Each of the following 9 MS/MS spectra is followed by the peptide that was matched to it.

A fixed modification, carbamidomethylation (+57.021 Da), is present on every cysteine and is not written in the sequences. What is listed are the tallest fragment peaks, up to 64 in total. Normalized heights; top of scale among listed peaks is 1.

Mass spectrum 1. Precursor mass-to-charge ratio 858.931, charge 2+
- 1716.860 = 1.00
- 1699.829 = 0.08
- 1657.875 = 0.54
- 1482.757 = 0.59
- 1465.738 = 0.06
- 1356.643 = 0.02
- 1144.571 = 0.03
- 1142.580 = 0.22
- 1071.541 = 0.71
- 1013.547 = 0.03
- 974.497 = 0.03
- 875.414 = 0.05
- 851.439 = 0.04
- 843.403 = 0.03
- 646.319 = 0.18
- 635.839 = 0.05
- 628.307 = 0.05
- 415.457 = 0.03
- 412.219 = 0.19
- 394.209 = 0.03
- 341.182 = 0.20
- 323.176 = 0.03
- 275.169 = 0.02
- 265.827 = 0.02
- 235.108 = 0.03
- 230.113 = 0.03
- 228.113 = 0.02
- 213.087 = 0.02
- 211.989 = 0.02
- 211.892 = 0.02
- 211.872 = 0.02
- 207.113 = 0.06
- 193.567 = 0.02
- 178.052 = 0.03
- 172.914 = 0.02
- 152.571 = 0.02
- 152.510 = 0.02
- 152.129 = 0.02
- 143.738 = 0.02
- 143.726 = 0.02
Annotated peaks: y2 at 275.169 | y8 at 875.414 | y9 at 974.497 | y10 at 1071.541 | y11 at 1142.580 | y12++ at 635.839 | y14 at 1482.757 | b2 at 235.108 | b6 at 646.319 | y14-NH3 at 1465.738 | b6-H2O at 628.307 | a2 at 207.113 | parent at 1716.860 | int PD at 213.087 | int QT at 230.113 | int PDK at 341.182 | int PDKA at 412.219
Leading candidate: SFPDKAPVNGAEQTQK 90%
Source protein: Tight junction protein 1 (Tjp1, P39447); Residues: 1500-1515; Stretches of unproven order: S1-F2, P3-D4, N9-T14, Q15-K16

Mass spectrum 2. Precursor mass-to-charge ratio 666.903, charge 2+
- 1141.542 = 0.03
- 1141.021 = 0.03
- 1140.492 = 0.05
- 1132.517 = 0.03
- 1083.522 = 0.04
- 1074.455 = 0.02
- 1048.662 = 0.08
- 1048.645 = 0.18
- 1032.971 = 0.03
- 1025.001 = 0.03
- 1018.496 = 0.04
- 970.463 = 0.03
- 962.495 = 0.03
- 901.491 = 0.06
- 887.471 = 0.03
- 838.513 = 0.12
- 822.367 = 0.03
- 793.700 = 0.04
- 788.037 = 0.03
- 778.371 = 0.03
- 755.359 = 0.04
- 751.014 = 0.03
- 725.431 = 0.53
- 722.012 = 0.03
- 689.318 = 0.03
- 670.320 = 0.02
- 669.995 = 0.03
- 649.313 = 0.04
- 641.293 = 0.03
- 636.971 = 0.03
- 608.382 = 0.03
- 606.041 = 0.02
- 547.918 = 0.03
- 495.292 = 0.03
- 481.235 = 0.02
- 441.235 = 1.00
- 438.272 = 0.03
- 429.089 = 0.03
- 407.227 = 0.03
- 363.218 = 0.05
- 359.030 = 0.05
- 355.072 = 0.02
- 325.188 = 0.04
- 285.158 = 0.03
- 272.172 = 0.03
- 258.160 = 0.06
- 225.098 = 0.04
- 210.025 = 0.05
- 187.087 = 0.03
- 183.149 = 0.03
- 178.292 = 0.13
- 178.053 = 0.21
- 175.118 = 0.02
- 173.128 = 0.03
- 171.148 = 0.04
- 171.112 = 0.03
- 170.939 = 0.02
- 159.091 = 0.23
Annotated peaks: y1 at 175.118 | y7 at 725.431 | y7++ at 363.218 | y8 at 838.513 | y10 at 1048.645 | b2 at 171.112 | b3 at 285.158 | b5 at 495.292 | b6 at 608.382 | int NPI at 325.188 | int NPIL at 438.272
Leading candidate: AVNPILPPTGVVR 90%
Source protein: DNA-directed RNA polymerase III subunit RPC6 (Polr3f, Q921X6); Residues: 272-284; Stretches of unproven order: A1-V2, P4-I5, P7-V12

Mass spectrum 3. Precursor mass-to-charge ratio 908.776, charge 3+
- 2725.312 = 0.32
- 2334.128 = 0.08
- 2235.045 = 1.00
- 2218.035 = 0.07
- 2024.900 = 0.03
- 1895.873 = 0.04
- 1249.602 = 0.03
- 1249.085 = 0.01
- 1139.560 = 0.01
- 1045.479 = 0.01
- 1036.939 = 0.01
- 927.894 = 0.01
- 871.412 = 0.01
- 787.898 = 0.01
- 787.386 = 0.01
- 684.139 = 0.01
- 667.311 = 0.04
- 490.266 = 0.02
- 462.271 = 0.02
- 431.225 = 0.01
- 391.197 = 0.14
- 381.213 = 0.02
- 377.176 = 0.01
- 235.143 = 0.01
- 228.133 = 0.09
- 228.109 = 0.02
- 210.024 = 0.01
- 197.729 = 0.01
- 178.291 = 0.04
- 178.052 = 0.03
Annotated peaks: y3 at 381.213 | y16 at 1895.873 | y17 at 2024.900 | y19 at 2235.045 | y20 at 2334.128 | y21++ at 1249.085 | b2 at 228.133 | b3 at 391.197 | b4 at 490.266 | y19-NH3 at 2218.035 | a4 at 462.271
Leading candidate: LNYVPLEKQEEERQEGGQSESFK 90%
Source protein: Probable ATP-dependent RNA helicase DDX46 (Ddx46, Q569Z5); Residues: 909-931; Stretches of unproven order: L1-N2, P5-L6, K8-E20, S21-K23

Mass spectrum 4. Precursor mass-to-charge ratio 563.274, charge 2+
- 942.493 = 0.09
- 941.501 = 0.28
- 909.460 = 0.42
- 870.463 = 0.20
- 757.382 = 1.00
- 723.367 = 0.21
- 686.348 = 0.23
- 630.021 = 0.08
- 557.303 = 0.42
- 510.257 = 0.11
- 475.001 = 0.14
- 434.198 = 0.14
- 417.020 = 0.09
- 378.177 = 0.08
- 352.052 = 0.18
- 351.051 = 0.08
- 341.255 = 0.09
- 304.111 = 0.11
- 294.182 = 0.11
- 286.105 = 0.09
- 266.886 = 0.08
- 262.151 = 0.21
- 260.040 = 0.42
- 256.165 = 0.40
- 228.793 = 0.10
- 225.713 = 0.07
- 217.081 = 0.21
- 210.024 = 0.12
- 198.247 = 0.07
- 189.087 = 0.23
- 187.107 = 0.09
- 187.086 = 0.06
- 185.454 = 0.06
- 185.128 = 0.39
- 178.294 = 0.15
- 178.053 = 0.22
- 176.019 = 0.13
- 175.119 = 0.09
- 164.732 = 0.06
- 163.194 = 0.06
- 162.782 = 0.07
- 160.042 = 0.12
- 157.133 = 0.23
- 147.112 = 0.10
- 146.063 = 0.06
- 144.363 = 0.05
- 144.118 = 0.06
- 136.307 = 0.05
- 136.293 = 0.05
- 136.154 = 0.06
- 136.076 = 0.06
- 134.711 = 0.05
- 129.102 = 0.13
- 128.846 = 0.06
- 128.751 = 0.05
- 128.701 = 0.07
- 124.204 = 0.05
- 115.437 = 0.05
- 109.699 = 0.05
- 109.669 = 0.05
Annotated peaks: y1 at 147.112 | y2 at 294.182 | y4 at 510.257 | y6 at 723.367 | y8 at 909.460 | b2 at 217.081 | b3 at 304.111 | y1-H2O at 129.102 | b3-H2O at 286.105 | a2 at 189.087
Leading candidate: SESVNVTDFK 99%
Source protein: Nesprin-2 (Syne2, Q6ZWQ0); Residues: 200-209; Stretches of unproven order: S1-E2, N5-V6, T7-D8

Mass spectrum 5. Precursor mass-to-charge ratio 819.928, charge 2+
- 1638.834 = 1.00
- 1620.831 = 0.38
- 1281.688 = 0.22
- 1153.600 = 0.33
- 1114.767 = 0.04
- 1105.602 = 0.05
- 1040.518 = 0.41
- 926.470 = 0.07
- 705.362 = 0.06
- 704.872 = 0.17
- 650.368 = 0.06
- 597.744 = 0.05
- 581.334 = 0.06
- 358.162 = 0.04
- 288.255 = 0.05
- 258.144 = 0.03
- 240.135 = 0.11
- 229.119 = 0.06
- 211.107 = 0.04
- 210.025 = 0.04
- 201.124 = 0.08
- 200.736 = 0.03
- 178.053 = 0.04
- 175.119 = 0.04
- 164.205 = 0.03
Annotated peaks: y1 at 175.119 | y5 at 650.368 | y7 at 926.470 | y8 at 1040.518 | y9 at 1153.600 | y10 at 1281.688 | b2 at 229.119 | b3 at 358.162 | b2-H2O at 211.107 | b5-H2O at 581.334 | a2 at 201.124 | int EK-H2O at 240.135 | int EK at 258.144
Leading candidate: EVEKLNFENTFLR 99%
Stretches of unproven order: E1-V2, F7-E8, N9-L12

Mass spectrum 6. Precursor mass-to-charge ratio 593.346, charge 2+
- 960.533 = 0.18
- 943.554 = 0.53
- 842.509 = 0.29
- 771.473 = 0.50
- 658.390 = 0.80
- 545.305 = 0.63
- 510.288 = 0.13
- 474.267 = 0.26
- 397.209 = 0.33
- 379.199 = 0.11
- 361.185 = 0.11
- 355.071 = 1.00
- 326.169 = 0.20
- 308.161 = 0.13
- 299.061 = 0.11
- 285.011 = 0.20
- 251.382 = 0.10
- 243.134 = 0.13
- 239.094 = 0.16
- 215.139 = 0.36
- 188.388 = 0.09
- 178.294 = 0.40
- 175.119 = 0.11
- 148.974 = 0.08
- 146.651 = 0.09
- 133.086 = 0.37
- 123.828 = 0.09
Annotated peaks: y1 at 175.119 | y3 at 361.185 | y4 at 474.267 | y5 at 545.305 | y6 at 658.390 | y7 at 771.473 | y8 at 842.509 | y9 at 943.554 | b2 at 243.134 | b3-H2O at 326.169 | b4-H2O at 397.209 | b5-H2O at 510.288 | a2 at 215.139
Leading candidate: ELTALLAIADR 99%
Stretches of unproven order: E1-L2, A9-D10

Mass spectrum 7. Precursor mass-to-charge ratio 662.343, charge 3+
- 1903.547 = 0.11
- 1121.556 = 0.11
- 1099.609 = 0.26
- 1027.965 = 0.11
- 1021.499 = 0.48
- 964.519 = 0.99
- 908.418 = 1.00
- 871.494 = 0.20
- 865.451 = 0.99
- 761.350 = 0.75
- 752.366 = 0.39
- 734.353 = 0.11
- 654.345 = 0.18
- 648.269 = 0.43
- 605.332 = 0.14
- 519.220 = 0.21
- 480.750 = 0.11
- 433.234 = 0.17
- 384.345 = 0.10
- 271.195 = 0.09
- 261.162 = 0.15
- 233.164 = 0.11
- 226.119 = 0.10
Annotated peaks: y4 at 519.220 | y5 at 648.269 | y6 at 761.350 | y7 at 908.418 | y8 at 1021.499 | b8 at 752.366 | b9 at 865.451 | b9++ at 433.234 | b10 at 964.519 | b8-H2O at 734.353 | int IF-CO at 233.164 | int IF at 261.162
Leading candidate: VQSHAASALVIFIEDCPK 90%
Source protein: Ran-binding protein 6 (Ranbp6, Q8BIV3); Residues: 466-483; Stretches of unproven order: V1-A8, D15-K18

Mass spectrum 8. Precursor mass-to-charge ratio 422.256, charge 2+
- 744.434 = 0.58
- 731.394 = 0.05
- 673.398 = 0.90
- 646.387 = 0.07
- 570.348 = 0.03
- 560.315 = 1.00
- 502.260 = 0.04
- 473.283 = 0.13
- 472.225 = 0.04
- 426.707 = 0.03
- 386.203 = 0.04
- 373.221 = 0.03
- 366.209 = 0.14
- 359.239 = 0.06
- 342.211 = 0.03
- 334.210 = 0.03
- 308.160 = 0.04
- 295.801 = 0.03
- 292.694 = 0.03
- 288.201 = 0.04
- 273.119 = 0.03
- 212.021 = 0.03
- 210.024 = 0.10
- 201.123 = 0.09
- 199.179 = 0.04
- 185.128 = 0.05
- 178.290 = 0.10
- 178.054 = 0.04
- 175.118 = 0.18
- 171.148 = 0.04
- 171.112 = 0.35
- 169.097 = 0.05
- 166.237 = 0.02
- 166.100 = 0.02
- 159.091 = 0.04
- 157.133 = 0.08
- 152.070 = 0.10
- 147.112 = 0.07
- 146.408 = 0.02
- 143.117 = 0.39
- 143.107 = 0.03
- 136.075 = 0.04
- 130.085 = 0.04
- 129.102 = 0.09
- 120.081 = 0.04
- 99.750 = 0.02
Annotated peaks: y1 at 175.118 | y2 at 288.201 | y3 at 359.239 | y4 at 473.283 | y5 at 560.315 | y6 at 673.398 | y7 at 744.434 | b2 at 171.112 | y3-NH3 at 342.211 | a2 at 143.117 | int AI-CO at 157.133 | int AI at 185.128 | int IS at 201.123 | int SNA at 273.119 | int AISN at 386.203
Leading candidate: VAISNAIR 99%
Stretches of unproven order: none

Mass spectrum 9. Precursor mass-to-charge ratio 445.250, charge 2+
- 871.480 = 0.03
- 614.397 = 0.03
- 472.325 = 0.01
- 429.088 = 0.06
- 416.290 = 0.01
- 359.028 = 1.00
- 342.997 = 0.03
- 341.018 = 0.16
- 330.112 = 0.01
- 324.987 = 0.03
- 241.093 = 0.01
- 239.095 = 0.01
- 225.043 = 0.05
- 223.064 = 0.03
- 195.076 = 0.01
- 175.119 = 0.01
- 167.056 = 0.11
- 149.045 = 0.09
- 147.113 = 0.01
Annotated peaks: y1 at 175.119 | y4 at 472.325 | y6 at 614.397 | b3-NH3 at 330.112
Leading candidate: QM[Oxidation]AAALLR 90%
Source protein: Ran-binding protein 6 (Ranbp6, Q8BIV3); Residues: 68-75; Stretches of unproven order: Q1-M2, A5-L7

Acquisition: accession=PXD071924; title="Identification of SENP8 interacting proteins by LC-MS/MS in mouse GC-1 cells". Biological source: Mus musculus. Digest: trypsin. What were the spectra measured on? Orbitrap Fusion Lumos. Peaks come from MaxQuant's processed lists, in which most multiply charged fragments are given as 1+.